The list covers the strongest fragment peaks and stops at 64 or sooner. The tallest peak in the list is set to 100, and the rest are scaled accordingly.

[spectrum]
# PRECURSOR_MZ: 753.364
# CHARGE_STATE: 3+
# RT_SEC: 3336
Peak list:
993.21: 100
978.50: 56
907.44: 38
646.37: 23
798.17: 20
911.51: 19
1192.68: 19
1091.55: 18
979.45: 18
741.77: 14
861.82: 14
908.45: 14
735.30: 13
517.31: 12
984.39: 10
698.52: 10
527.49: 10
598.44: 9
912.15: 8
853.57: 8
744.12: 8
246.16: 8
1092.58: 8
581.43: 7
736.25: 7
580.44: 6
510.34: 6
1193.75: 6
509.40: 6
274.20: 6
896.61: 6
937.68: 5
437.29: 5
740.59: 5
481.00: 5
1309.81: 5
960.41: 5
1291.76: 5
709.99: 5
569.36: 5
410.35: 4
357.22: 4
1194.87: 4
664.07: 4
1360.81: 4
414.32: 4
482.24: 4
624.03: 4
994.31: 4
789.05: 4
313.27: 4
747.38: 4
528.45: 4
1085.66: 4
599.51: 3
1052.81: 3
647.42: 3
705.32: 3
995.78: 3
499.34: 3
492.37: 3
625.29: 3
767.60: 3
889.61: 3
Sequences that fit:
1. C[+57.0215]IYVQPHSYTIENQQQNK[+8.0142] (0.99)
Mods: carbamidomethylation on C1 and a heavy SILAC label on K18; Elemental formula: C91[13C]6H148N26[15N]2O32S; Bond coverage: 7 of 17; Organism: Staphylococcus aureus; Neutral mass: 2257.070 Da; Order not fixed by the main ion series: C1-I2, P6-H7, S8-T10, E12-K18
Matched peaks:
mz,ion
246.16,a(2)
274.20,b(2)
437.29,b(3)
625.29,b(10)²⁺
646.37,b(5)-H2O
647.42,b(5)-H2O 13C
798.17,y(13)²⁺
861.82,y(14)²⁺
896.61,y(7)
911.51,y(15)²⁺
984.39,y(16)-H2O²⁺ or y(16)-NH3²⁺
993.21,y(16)²⁺
1360.81,y(11)

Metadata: The sample material stems from Staphylococcus aureus subsp. aureus str. Newman. Digested with trypsin. MS2 fragmentation method: CID. Low-resolution MS/MS; allow 0.5 m/z on fragment masses.